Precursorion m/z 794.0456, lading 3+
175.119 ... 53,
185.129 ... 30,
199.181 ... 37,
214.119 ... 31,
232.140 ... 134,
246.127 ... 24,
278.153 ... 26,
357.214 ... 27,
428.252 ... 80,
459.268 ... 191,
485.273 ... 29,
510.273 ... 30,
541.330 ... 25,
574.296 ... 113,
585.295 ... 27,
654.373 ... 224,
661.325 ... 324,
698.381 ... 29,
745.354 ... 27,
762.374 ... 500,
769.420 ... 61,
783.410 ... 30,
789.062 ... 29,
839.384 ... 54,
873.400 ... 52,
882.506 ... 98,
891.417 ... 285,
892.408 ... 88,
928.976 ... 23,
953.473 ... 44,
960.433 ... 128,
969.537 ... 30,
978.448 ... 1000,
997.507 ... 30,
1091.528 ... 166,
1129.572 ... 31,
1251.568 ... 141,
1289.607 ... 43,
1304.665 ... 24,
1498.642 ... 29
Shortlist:
* AIKDLGGGGLSC(+57.02)C(+57.02)LSETSDNLGR (confidence 0.99)
Modified residues: carbamidomethylation on C12 and carbamidomethylation on C13
Formula: C95H162N30O37S2
Calculated monoisotopic mass: 2379.1159 Da
Matched intensity: 83%
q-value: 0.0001
Protein match: Phosphoribosylformylglycinamidine synthase subunit PurL (purL, A0A060HNR8)
Order not fixed by the main ion series: A1-I2, K3-D4, N20-L21
Fragment matches: 175.119 = y1 | 232.140 = y2 | 459.268 = y4 | 574.296 = y5 | 661.325 = y6 | 762.374 = y7 | 891.417 = y8 | 978.448 = y9 | 1091.528 = y10 | 1251.568 = y11 | 1498.642 = y13 | 185.129 = b2 | 428.252 = b4 | 541.330 = b5 | 769.420 = b9 | 882.506 = b10 | 969.537 = b11 | 485.273 = b11++ | 1129.572 = b12 | 1289.607 = b13 | 745.354 = b15++ | 873.400 = y8-H2O | 960.433 = y9-H2O | 357.214 = internal IKD

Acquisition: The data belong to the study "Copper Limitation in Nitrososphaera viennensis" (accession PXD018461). The origin of the sample is Nitrososphaera viennensis EN76. Sample conditions: strain: EN76; material: cells; treatment: copper limitation (TETA chelator); time: 13 days; extract: TRIzol protein extract. The proteins had been digested by trypsin. Run on Q Exactive Plus. Charge deconvolution was applied to those fragments whose charge was readable.